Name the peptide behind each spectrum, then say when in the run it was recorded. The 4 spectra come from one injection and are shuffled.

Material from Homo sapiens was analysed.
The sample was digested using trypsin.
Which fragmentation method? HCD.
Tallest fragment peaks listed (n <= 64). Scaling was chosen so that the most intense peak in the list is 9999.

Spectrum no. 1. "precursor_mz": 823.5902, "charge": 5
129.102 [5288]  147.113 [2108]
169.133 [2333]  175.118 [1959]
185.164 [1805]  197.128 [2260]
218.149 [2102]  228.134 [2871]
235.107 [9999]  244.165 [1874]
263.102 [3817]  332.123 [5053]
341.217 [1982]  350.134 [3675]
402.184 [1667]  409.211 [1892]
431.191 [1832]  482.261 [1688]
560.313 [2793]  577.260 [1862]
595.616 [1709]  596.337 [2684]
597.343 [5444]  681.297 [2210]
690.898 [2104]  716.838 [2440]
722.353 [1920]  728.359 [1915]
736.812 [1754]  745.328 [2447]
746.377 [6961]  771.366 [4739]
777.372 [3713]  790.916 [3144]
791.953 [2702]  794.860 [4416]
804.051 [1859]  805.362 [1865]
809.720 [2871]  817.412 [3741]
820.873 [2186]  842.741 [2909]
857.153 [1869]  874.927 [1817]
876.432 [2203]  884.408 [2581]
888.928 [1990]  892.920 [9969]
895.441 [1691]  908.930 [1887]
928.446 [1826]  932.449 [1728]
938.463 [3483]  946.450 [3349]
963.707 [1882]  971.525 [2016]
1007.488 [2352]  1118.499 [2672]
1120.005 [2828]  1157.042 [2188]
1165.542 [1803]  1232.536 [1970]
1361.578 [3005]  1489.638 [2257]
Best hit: DFSVQIKFPDREENAVHSTEPVVQENGDEAGEGREAK
How sure: 99%
Lower-ranked matches: none close
Annotation: 129.102 [y1-18], 147.113 [y1], 169.133 [internal PV-28], 197.128 [internal PV], 218.149 [y2], 228.134 [internal VQ], 235.107 [a2], 263.102 [b2], 332.123 [b3-18], 341.217 [internal VQI], 350.134 [b3], 409.211 [y8^2+], 431.191 [b4-18], 560.313 [y5], 577.260 [b5], 595.616 [y17^3+], 681.297 [y13^2+], 728.359 [y7-18], 736.812 [y14-17^2+], 745.328 [y14^2+], 746.377 [y7], 777.372 [b20^3+], 794.860 [y15^2+], 809.720 [b21^3+], 817.412 [y8], 842.741 [b22^3+], 884.408 [y17-17^2+], 888.928 [b15^2+], 892.920 [y17^2+], 928.446 [y9-18], 938.463 [b16^2+], 946.450 [y9], 1118.499 [y11], 1120.005 [y21^2+], 1157.042 [b20-17^2+], 1165.542 [b20^2+], 1232.536 [y12], 1361.578 [y13], 1489.638 [y14]
RT: 38.0 min

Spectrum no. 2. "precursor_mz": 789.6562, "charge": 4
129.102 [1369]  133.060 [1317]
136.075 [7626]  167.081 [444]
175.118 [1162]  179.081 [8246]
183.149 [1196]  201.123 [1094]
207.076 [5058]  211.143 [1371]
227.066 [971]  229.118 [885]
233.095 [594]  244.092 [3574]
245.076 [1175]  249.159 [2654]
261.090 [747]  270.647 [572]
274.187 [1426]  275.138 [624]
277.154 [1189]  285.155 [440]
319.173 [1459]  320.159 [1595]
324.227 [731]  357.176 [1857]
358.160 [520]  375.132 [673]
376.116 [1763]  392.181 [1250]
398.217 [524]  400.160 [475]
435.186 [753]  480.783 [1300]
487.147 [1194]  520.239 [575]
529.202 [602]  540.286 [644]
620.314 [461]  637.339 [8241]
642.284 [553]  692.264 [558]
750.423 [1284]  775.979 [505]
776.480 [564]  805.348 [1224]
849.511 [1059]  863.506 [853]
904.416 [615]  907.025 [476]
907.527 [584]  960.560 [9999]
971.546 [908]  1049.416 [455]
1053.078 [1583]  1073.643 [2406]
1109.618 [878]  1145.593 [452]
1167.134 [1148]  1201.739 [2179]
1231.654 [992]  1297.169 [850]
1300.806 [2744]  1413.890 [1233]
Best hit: [+43.0058]-YLDQMEDLYEDFHIVKLPLLPHEVR
How sure: 99%
Lower-ranked matches: none close
Annotation: 136.075 [imm Y], 175.118 [y1], 179.081 [a1], 183.149 [internal LP-28], 201.123 [internal LD-28], 207.076 [b1], 211.143 [internal LP], 227.066 [internal ED-18], 229.118 [internal LD], 233.095 [internal ME-28], 244.092 [internal DQ], 245.076 [internal ED], 249.159 [internal LY-28], 261.090 [internal ME], 270.647 [y4^2+], 274.187 [y2], 277.154 [internal LY], 319.173 [y5^2+], 320.159 [b2], 324.227 [internal LPL], 357.176 [internal LDQ], 358.160 [internal EDL], 375.132 [internal DQM], 376.116 [internal MED], 392.181 [internal DLY], 398.217 [internal FHI], 400.160 [internal DFH], 435.186 [b3], 480.783 [y8^2+], 529.202 [internal EDFH], 540.286 [y4], 620.314 [y5-17], 637.339 [y5], 750.423 [y6], 775.979 [y13^2+], 776.480 [y13^2+ isotope], 849.511 [y14^2+], 863.506 [y7], 907.025 [y15^2+], 907.527 [y15^2+ isotope], 960.560 [y8], 971.546 [y16^2+], 1053.078 [y17^2+], 1073.643 [y9], 1109.618 [y18^2+], 1167.134 [y19^2+], 1201.739 [y10], 1231.654 [y20^2+], 1297.169 [y21^2+], 1300.806 [y11], 1413.890 [y12]
RT: 75.3 min

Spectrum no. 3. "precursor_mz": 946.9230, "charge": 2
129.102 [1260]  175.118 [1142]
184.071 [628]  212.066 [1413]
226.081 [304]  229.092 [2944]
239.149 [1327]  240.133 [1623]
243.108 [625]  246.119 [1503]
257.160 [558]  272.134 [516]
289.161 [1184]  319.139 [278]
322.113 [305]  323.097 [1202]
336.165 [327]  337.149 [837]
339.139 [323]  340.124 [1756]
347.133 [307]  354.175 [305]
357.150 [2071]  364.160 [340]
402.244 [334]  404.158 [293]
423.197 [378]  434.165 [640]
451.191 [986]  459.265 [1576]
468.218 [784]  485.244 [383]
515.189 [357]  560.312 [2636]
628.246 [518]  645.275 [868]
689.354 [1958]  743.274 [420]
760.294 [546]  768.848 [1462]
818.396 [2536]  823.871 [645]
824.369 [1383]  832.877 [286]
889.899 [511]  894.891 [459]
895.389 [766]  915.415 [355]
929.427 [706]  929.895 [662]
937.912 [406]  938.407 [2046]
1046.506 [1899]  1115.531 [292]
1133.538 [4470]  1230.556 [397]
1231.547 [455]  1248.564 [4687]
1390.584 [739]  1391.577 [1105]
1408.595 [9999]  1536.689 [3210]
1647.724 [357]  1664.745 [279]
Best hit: NNQKC[+57.0215]DSVEEETGINR
How sure: 99%
Lower-ranked matches: none close
Annotation: 175.118 [y1], 212.066 [b2-17], 229.092 [b2], 243.108 [internal NQ], 257.160 [internal QK], 272.134 [y2-17], 289.161 [y2], 339.139 [b3-18], 340.124 [b3-17], 357.150 [b3], 402.244 [y3], 404.158 [internal KC[+57.0215]D], 459.265 [y4], 468.218 [b4-17], 485.244 [b4], 560.312 [y5], 628.246 [b5-17], 645.275 [b5], 689.354 [y6], 743.274 [b6-17], 760.294 [b6], 768.848 [y13^2+], 818.396 [y7], 823.871 [y14-18^2+], 824.369 [y14-17^2+], 832.877 [y14^2+], 889.899 [y15^2+], 929.427 [y8-18], 937.912 [precursor-18^2+], 938.407 [precursor-17^2+], 1046.506 [y9], 1115.531 [y10-18], 1133.538 [y10], 1230.556 [y11-18], 1231.547 [y11-17], 1248.564 [y11], 1390.584 [y12-18], 1391.577 [y12-17], 1408.595 [y12], 1536.689 [y13], 1647.724 [y14-17], 1664.745 [y14]
RT: 20.5 min

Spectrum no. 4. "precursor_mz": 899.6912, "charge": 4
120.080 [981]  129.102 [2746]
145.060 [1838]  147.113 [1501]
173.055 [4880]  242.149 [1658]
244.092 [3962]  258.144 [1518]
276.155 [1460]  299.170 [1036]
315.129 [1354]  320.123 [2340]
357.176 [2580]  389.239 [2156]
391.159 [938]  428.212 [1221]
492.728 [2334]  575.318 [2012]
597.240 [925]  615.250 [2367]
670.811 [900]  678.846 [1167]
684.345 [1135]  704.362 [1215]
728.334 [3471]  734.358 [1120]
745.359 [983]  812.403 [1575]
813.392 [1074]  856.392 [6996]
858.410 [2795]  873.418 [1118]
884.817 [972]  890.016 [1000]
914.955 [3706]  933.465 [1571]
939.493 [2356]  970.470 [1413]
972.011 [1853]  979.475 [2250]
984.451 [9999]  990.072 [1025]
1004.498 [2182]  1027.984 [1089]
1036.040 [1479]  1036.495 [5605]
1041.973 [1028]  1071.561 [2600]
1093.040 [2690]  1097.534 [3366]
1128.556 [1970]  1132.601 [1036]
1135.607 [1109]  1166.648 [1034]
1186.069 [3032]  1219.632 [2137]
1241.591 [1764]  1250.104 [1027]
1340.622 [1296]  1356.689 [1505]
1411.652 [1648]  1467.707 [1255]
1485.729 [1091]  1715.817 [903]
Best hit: [+43.0058]-EFASHLQQLQDALNELTEEHSKATQEWLEK
How sure: 99%
Lower-ranked matches: none close
Annotation: 120.080 [imm F], 129.102 [y1-18], 145.060 [a1], 147.113 [y1], 173.055 [b1], 242.149 [internal LQ], 244.092 [internal QD], 258.144 [y2-18], 276.155 [y2], 299.170 [internal ALN], 315.129 [internal QDA], 320.123 [b2], 357.176 [internal LQD], 389.239 [y3], 391.159 [b3], 428.212 [internal LQDA], 492.728 [b8^2+], 575.318 [y4], 597.240 [b5-18], 615.250 [b5], 670.811 [b11^2+], 678.846 [y11^2+], 704.362 [y5], 728.334 [b6], 734.358 [y12-18^2+], 856.392 [b7], 858.410 [y14^2+], 914.955 [y15^2+], 933.465 [y7], 970.470 [y16-18^2+], 979.475 [y16^2+], 984.451 [b8], 1004.498 [y8], 1027.984 [y17-17^2+], 1036.495 [y17^2+], 1093.040 [y18^2+], 1097.534 [b9], 1128.556 [y19^2+], 1132.601 [y9], 1186.069 [y20^2+], 1219.632 [y10], 1241.591 [y21-17^2+], 1250.104 [y21^2+], 1340.622 [b11], 1356.689 [y11], 1411.652 [b12], 1467.707 [y12-18], 1485.729 [y12], 1715.817 [y14]
RT: 71.8 min